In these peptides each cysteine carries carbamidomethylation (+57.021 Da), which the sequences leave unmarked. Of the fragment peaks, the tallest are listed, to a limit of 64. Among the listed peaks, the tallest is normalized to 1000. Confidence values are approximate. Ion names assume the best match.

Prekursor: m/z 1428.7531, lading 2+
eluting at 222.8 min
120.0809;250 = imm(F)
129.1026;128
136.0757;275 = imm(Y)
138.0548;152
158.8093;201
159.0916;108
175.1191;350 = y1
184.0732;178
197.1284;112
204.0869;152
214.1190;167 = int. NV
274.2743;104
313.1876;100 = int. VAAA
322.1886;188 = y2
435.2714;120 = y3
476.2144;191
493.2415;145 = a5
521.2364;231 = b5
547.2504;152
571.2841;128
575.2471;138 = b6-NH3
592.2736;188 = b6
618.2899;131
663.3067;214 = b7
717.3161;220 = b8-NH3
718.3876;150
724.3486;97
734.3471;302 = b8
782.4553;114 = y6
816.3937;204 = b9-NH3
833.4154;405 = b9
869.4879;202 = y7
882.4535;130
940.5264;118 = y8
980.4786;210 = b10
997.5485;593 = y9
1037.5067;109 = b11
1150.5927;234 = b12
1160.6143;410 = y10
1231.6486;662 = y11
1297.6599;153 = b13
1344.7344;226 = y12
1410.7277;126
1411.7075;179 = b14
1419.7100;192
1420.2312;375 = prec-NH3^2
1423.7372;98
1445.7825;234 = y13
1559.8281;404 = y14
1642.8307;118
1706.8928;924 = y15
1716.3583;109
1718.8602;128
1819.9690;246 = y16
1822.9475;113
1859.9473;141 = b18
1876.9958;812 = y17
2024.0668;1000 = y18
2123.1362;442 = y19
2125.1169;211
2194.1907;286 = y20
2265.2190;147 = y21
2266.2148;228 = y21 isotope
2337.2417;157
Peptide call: YGSNVAAAVFGIFNTIAYGASSFLLFR
Conf.: 99%
Could also be: none
Precursor error: +9.4 ppm
Intensity explained: 78%
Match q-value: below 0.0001
From protein: MARVEL domain-containing protein (A0A8R1WJI5)
Protein's organism: Bombyx mori
Residues whose order the peaks leave open: Y1-V5, S22-L24

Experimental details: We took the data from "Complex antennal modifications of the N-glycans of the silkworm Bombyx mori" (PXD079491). The sample was taken from Bombyx mori. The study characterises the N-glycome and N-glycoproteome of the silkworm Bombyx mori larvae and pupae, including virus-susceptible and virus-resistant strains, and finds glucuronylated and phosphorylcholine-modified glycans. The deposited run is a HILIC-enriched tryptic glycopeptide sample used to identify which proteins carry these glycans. Conditions of this sample: extract: HILIC glycopeptide enrichment, trypsin in-solution digest. The protease used was trypsin. Spectra from Q Exactive HF, fragmentation method HCD.